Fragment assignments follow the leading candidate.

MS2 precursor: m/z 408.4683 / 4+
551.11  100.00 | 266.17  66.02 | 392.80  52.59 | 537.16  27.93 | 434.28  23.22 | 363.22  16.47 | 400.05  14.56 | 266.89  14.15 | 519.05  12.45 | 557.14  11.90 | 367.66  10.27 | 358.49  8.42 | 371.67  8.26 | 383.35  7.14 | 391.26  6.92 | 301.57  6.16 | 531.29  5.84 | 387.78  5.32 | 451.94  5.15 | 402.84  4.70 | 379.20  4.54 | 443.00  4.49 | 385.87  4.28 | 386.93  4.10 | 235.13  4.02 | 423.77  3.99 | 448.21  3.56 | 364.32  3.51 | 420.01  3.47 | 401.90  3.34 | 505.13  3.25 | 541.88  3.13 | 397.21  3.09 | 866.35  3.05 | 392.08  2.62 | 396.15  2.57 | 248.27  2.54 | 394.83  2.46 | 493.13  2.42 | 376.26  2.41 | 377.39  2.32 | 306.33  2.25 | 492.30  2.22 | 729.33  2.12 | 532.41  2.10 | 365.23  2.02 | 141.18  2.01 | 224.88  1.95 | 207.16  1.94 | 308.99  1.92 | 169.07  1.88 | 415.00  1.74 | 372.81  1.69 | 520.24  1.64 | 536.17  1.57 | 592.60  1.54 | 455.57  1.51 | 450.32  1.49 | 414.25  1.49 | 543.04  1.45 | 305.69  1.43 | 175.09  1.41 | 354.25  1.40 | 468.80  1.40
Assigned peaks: 306.33 (y2 +MR), 363.22 (y3 +G), 434.28 (y4 +A), 531.29 (y5 +P), 266.17 (y5 2+), 383.35 (y7 2+ +PH), 451.94 (y8 2+ +H), 557.14 (y10 2+ +PL), 371.67 (y10 3+), 448.21 (b2 +(+229.16)-AM(+15.99)), 551.11 (b8 2+), 367.66 (b8 3+), 400.05 (b9 3+ +P), 364.32 (y3 isotope), 532.41 (y5 isotope)
Shortlist:
  (+229.16)-AM(+15.99)APLHPHPAGMR (0.99)
Elemental formula: C68[13C]4H116N21[15N]O17S2; Precursor error: +0.4 ppm; Share of listed intensity explained: 54%; Bond coverage: 8 of 12; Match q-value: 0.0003; From protein: Polymerase delta-interacting protein 3 (POLDIP3, Q9BY77); Residues: 156-168; Species: Homo sapiens; Observed mass: 1629.844 Da

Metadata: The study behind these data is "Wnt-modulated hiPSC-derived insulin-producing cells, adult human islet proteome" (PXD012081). The specimen is from Homo sapiens. Sample conditions: run type: fraction series; material: hiPSC-derived pancreatic endocrine cells and adult pancreatic islets (mixed in TMT pool); extract: basic pH reversed-phase peptide fraction. Proteolysis: trypsin. Instrument used: Orbitrap Fusion. Fragmentation used: CID. Fragment tolerance: 0.5 m/z.